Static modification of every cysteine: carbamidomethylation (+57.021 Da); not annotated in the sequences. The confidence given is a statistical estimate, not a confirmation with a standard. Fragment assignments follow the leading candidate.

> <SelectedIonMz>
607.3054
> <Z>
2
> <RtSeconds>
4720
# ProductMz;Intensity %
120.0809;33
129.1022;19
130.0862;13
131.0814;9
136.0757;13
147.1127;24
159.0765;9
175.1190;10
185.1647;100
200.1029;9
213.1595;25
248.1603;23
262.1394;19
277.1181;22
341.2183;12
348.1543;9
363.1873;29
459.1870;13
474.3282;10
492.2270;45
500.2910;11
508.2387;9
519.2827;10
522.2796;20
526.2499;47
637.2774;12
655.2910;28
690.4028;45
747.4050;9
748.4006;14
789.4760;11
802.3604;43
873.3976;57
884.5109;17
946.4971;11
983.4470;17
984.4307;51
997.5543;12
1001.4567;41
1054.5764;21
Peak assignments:
y1 +K: 147.1127
y2 +D: 262.1394
y3 +T: 363.1873
y4 +Y: 526.2499
y5 +Q[Deamidated]: 655.2910
y6 +F: 802.3604
y7 +A: 873.3976
y8 +Q: 1001.4567
b2 +LV: 213.1595
b3 +Q: 341.2183
y1-H2O: 129.1022
y1-NH3: 130.0862
y4-H2O: 508.2387
y5-H2O: 637.2774
y8-H2O: 983.4470
y8-NH3: 984.4307
y8-H2O++: 492.2270
a2: 185.1647
int QA: 200.1029
int FQ[Deamidated]: 277.1181
int AFQ[Deamidated]: 348.1543
imm(F): 120.0809
imm(Y): 136.0757
Possible identities:
1. LVQAFQ[Deamidated]YTDK | 0.99
PTMs: deamidation on Q6; Chemical formula: C56H84N12O18; Calculated mass: 1212.6027 Da; Mass error: -5.3 ppm; Explained intensity: 73%; Cleavages seen: 8 of 9; From protein: Peroxiredoxin-4 (PRDX4, Q13162); Species: Homo sapiens; Stretches of unproven order: L1-V2

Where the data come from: The biological material was derived from Homo sapiens. The sample: run type: fraction series; strain: HEK293; material: cells; dose: 250 µg peptide; fraction: 05. The enzyme used for digestion was trypsin. The experiment used HCD for fragmentation.